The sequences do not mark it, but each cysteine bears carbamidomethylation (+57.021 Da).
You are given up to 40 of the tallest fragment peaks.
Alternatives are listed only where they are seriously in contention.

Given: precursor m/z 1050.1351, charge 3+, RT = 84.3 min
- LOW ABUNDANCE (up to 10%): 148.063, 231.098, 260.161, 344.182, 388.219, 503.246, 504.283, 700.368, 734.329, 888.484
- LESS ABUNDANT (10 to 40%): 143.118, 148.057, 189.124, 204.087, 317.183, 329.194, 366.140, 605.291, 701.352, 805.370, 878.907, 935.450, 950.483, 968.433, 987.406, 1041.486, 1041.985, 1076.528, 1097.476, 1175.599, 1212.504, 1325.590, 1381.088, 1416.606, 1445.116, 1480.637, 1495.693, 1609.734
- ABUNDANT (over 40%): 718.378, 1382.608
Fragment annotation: y2 (189.12), b11 (1175.60), y4 (317.18), y19^2 (987.41), b27^2 (1445.12), b28^2 (1480.64), b26^2 (1416.61), b10 (1076.53), a2 (143.12), b25^2 (1381.09), y5 (388.22), y3 (260.16), y6 (503.25), b5 (504.28)
Ranking:
* GILGYTEDQVVSCDFNSNSHSSTFDAGAGI [90%]
PTMs: only the fixed ones; Elemental formula: C133H198N36O51S; Theoretical neutral mass: 3147.3727 Da; Intensity explained: 27%; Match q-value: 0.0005; Measured neutral mass: 3147.383 Da; Specificity: one end was not made by the enzyme; Stretches of unproven order: G1-Y5, T6-V10, S12-F24, G29-I30

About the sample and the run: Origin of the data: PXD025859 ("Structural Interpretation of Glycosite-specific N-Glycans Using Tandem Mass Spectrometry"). Recorded for this sample: organism: Mus musculus; material: brain; treatment: hexosaminidase. The protease used was trypsin. These are HCD spectra acquired on Orbitrap Fusion Lumos.